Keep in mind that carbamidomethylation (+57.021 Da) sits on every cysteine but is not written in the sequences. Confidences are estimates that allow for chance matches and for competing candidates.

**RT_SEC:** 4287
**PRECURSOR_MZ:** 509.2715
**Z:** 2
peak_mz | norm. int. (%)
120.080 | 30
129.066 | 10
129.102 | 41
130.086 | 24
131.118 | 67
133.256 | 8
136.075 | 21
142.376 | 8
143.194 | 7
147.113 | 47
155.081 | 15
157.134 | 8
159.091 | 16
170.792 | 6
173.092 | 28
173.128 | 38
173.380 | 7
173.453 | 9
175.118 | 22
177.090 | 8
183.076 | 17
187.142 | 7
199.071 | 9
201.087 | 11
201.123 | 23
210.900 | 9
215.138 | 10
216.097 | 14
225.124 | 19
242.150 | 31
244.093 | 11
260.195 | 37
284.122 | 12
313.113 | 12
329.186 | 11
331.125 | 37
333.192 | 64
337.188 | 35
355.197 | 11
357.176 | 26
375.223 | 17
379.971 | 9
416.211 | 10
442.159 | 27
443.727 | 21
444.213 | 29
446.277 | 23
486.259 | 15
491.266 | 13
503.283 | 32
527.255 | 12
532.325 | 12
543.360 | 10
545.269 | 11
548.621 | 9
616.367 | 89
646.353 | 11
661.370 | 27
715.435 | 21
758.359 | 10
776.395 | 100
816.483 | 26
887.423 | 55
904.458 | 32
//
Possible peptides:
1. LQDSQLWK [0.99]
Mods: none
Elemental formula: C46H72N12O14
Monoisotopic mass: 1016.5291 Da
Mass error: -0.6 ppm
Cleavages seen: 7 of 7
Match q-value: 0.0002
Species: Homo sapiens
Order not fixed by the main ion series: none
Interpreted peaks: y1-H2O (129.102), y1-NH3 (130.086), y1 (147.113), imm(W) (159.091), b2-NH3 (225.124), b2 (242.150), int. QDS-H2O (313.113), a3 (329.186), int. QDS (331.125), y2 (333.192), b3 (357.176), y7-H2O++ (443.727), b4 (444.213), y3 (446.277), y5 (661.370), y6 (776.395), y7-NH3 (887.423), y7 (904.458)

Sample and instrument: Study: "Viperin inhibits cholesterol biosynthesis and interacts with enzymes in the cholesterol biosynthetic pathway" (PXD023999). The sample was obtained from Homo sapiens. The study asks how the antiviral protein viperin affects cholesterol biosynthesis and which proteins it binds. FLAG-tagged viperin or empty vector was expressed in HEK293T cells, and anti-FLAG immunoprecipitates were analysed by label-free proteomics in triplicate to define the viperin interactome. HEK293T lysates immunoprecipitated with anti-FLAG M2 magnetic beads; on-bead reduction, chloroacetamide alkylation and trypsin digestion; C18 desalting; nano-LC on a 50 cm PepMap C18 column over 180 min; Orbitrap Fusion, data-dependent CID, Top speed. Sample conditions: strain: HEK293T; material: cells; genotype: 3x-FLAG empty vector; treatment: anti-FLAG pull-down; extract: anti-FLAG immunoprecipitation. The digest was prepared with trypsin. Peptides were fragmented with HCD and the spectra were recorded on Orbitrap Fusion.